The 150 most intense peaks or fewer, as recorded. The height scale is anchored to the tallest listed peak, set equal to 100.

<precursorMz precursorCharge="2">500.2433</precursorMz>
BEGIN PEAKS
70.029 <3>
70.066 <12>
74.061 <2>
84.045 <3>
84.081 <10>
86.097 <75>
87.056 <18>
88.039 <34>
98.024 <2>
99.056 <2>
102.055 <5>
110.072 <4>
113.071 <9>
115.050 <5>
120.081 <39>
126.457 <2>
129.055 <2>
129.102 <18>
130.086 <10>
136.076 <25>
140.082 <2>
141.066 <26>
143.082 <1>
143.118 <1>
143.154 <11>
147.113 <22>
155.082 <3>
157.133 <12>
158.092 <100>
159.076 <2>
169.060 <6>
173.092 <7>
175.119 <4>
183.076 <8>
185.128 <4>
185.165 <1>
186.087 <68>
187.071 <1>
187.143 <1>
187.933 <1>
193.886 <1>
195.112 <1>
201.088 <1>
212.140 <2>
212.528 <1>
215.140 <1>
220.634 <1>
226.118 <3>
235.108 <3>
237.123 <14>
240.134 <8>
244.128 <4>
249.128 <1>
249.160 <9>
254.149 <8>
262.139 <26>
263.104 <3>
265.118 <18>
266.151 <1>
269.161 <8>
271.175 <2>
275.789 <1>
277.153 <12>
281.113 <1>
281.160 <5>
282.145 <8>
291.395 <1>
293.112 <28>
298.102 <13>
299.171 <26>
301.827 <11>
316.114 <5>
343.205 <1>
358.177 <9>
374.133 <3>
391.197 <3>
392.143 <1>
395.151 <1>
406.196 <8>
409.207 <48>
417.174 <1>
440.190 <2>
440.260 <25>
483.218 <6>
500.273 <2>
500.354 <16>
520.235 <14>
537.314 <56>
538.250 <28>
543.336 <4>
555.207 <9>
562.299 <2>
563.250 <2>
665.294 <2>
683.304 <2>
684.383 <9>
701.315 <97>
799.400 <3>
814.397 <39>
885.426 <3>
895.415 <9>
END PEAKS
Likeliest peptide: NAIYEFDK (confidence 0.99)
Molecular formula: C46H66N10O15 | Calculated monoisotopic mass: 998.4709 Da | Explained intensity: 71% | Cleavages seen: 7 of 7 | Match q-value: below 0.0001 | Source protein: Isochorismatase-like domain-containing protein (SMACR_02264, A0A8S8ZE93) | Protein positions: 82-89 | Residues the ladder does not order: none
Peak labels: 147.113: y1, 262.139: y2, 409.207: y3, 538.250: y4, 701.315: y5, 814.397: y6, 885.426: y7, 186.087: b2, 299.171: b3, 129.102: y1-H2O, 130.086: y1-NH3, 244.128: y2-H2O, 391.197: y3-H2O, 520.235: y4-H2O, 683.304: y5-H2O, 169.060: b2-NH3, 281.160: b3-H2O, 282.145: b3-NH3, 87.056: a1, 158.092: a2, 271.175: a3, 157.133: internal AI-CO, 185.128: internal AI, 235.108: internal FD-CO, 249.160: internal IY-CO, 263.104: internal FD, 265.118: internal YE-CO, 277.153: internal IY, 293.112: internal YE, 374.133: internal EFD-H2O, 392.143: internal EFD, 406.196: internal IYE, 555.207: internal YEFD, 84.045: E-H2O immonium, 84.081: K-NH3 immonium, 86.097: L/I immonium, 88.039: D immonium, 102.055: E immonium, 120.081: F immonium, 136.076: Y immonium

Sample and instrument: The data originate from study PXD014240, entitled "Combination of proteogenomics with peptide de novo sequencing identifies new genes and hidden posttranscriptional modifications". Sample source (organism): Sordaria macrospora. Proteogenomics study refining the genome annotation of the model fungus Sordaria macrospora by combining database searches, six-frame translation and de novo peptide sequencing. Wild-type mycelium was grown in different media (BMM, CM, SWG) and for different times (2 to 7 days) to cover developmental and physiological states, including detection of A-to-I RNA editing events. The sample: strain: R19027 (wild type); genotype: wild type; genome: PRJNA391581; material: mycelium; time: 7 days; medium: BMM liquid medium; method: trypsin digestion, pH 8. Digestion protease: trypsin.